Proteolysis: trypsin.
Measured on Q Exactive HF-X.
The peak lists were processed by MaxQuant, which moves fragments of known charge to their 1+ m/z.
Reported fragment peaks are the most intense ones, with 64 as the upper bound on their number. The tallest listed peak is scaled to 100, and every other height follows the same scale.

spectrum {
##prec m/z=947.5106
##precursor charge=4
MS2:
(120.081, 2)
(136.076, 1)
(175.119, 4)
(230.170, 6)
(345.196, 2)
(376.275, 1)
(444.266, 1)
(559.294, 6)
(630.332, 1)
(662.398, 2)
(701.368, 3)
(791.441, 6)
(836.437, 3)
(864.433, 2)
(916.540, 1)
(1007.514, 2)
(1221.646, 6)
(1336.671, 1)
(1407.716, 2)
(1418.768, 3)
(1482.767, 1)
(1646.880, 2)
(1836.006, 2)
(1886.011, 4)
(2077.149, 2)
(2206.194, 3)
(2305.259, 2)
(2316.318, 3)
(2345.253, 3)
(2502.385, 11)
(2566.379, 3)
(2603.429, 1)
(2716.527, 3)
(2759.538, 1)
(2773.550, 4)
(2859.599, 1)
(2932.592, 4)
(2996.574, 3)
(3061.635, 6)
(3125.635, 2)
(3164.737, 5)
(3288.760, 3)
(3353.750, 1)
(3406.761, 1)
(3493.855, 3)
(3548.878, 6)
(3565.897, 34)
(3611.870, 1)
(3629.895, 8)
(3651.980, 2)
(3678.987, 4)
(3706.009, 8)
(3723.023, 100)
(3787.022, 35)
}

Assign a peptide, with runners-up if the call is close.
[+229.1629]-DVDAAYM[+15.9949]NK[+229.1629]VELQAK[+229.1629]ADTLTDEINFLR - 0.99

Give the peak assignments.
120.08 imm F, 136.08 imm Y, 175.12 y1, 230.17 intact tag, 345.20 b1, 444.27 b2, 559.29 b3, 630.33 b4, 662.40 y5, 701.37 b5, 791.44 y6, 836.44 a6, 864.43 b6, 1007.51 y8, 1221.65 y10, 1336.67 y11, 1407.72 y12, 1418.77 b9-CH4SO, 1482.77 b9, 1646.88 b11-CH4SO, 1836.01 y14, 2077.15 y16, 2206.19 y17, 2305.26 y18, 2316.32 b15-CH4SO, 2502.39 b17-CH4SO, 2566.38 b17, 2603.43 b18-CH4SO, 2716.53 b19-CH4SO, 2759.54 y20-NH3, 2859.60 y21-CH4SO, 2932.59 b21-CH4SO, 2996.57 b21, 3061.64 b22-CH4SO, 3125.64 b22, 3164.74 y24-CH4SO, 3288.76 b24-CH4SO, 3787.02 prec

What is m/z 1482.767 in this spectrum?
The m/z 1482.767 peak is b9, meaning the first 9 residues (DVDAAYMNK), charge 1+.

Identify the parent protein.
Keratin, type II cytoskeletal 6A (KRT6A, P02538), residues 273 to 299; the same sequence is also encoded elsewhere (other genes: 2).

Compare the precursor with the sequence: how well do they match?
m/z (calc) = 947.5102; error = +0.4 ppm.